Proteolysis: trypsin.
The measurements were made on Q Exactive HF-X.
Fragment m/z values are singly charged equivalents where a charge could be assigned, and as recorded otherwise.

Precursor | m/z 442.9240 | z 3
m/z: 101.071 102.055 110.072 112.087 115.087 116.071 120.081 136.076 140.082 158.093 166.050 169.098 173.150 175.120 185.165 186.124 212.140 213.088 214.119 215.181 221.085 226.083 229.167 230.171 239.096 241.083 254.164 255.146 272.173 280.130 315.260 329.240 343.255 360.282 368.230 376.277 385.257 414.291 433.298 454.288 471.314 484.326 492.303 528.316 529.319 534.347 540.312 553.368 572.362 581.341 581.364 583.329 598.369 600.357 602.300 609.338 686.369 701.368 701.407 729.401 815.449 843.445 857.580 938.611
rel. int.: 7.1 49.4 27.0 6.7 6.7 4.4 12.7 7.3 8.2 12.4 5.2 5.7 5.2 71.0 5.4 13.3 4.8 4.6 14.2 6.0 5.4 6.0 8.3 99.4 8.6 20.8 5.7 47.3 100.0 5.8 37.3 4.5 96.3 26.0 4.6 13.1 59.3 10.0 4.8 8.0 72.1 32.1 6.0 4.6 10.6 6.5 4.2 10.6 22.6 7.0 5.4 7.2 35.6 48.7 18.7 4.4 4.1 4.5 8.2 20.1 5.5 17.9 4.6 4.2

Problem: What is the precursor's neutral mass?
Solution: 1325.750 Da; that is (m/z − 1.00728) times 3.

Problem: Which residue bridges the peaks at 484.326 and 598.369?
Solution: Delta = 114.043; match: asparagine (N) (residue mass 114.043).

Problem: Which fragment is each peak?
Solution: 175.12 -> y1 | 272.17 -> y2 | 385.26 -> y3 | 484.33 -> y4 | 598.37 -> y5 | 343.26 -> b1 | 471.31 -> b2 | 600.36 -> b3 | 729.40 -> b4 | 843.45 -> b5 | 158.09 -> y1-NH3 | 254.16 -> y2-H2O | 255.15 -> y2-NH3 | 368.23 -> y3-NH3 | 581.34 -> y5-NH3 | 454.29 -> b2-NH3 | 583.33 -> b3-NH3 | 315.26 -> a1 | 572.36 -> a3 | 701.41 -> a4 | 815.45 -> a5 | 186.12 -> NV-CO internal | 214.12 -> NV internal | 101.07 -> Q immonium | 102.06 -> E immonium | 112.09 -> R-NH3 immonium | 230.17 -> tag ion

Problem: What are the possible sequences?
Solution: [TMT6plex]-IQEENVIPR
P(correct): 99%

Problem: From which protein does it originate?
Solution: Leucine-rich PPR motif-containing protein, mitochondrial (LRPPRC, P42704), residues 981 to 989.

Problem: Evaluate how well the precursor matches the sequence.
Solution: The m/z calculates to 442.9241, so the error is -0.3 ppm.